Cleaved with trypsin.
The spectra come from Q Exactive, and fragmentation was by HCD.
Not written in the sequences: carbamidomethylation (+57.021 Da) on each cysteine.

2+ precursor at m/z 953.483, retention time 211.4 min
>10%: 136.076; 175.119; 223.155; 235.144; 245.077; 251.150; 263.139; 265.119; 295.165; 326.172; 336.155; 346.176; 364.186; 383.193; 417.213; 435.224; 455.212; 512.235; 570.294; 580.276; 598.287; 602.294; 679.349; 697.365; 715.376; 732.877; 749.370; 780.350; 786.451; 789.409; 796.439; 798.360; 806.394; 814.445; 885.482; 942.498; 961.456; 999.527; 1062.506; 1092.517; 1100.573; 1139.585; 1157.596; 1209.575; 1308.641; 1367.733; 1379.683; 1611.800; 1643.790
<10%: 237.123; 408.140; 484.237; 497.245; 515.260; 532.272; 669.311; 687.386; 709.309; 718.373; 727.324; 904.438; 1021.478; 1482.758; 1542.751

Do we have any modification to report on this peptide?
The answer is no.

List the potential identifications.
HITYSLVAGGTGPLDEYL - high, 99%

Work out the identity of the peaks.
295.17 -> y2+ | 749.37 -> y6+ | 806.39 -> y7+ | 1021.48 -> y10+ | 1092.52 -> y11+ | 251.15 -> b2+ | 515.26 -> b4+ | 602.29 -> b5+ | 715.38 -> b6+ | 814.45 -> b7+ | 885.48 -> b8+ | 942.50 -> b9+ | 999.53 -> b10+ | 1100.57 -> b11+ | 1157.60 -> b12+ | 1367.73 -> b14+ | 1482.76 -> b15+ | 1611.80 -> b16+ | 497.25 -> b4-H2O+ | 697.37 -> b6-H2O+ | 796.44 -> b7-H2O+ | 1139.59 -> b12-H2O+ | 570.29 -> b12-H2O++ | 732.88 -> b15-H2O++ | 223.16 -> a2+ | 687.39 -> a6+ | 786.45 -> a7+ | 237.12 -> int(TY-CO) | 245.08 -> int(DE) | 265.12 -> int(TY) | 326.17 -> int(PLD) | 346.18 -> int(YSL-H2O) | 364.19 -> int(YSL) | 383.19 -> int(GPLD) | 408.14 -> int(DEY) | 455.21 -> int(PLDE) | 136.08 -> Y immonium

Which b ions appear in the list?
b2, b4, b5, b6, b7, b8, b9, b10, b11, b12, b14, b15 and b16.

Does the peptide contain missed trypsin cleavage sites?
Count: 0.

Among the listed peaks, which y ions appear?
y2, y6, y7, y10 and y11.